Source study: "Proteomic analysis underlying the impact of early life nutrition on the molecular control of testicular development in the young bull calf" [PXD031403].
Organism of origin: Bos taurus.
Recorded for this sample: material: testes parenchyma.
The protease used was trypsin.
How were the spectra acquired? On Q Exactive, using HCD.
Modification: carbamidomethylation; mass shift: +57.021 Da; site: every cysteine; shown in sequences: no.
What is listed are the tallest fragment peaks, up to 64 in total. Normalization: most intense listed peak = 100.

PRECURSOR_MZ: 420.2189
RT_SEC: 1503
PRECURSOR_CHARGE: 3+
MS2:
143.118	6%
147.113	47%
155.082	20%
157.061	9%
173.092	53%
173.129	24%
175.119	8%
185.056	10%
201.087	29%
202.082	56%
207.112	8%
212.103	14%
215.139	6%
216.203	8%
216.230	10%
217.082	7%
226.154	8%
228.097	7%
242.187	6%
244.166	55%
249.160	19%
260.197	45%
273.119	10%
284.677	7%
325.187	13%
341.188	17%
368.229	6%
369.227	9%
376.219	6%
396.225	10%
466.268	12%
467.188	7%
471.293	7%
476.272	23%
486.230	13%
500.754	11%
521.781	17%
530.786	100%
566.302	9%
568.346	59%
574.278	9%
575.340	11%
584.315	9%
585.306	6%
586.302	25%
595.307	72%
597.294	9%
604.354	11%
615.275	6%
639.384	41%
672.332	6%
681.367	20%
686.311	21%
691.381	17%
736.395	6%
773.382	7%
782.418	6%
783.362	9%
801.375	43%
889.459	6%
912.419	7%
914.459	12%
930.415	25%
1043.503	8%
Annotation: 147.113 y1, 249.160 a2, 341.188 y7 2+, 566.302 y6-H2O, 584.315 y6, 681.367 y7, 782.418 y8
Putative IDs: {"YLAETPGAATHK": "90%"}
Formula: C56H87N15O18; Calculated monoisotopic mass: 1257.6354 Da; Matched intensity: 11%; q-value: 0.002; Taxon: Bos taurus; Precursor neutral mass: 1257.635 Da; Order not fixed by the main ion series: Y1-E4, G7-H11
Looks chimeric with: SNAPNIPK [z=2] - 202.082 b2, 244.166 y2, 273.119 b3, 471.293 y4, 568.346 y5, 639.384 y6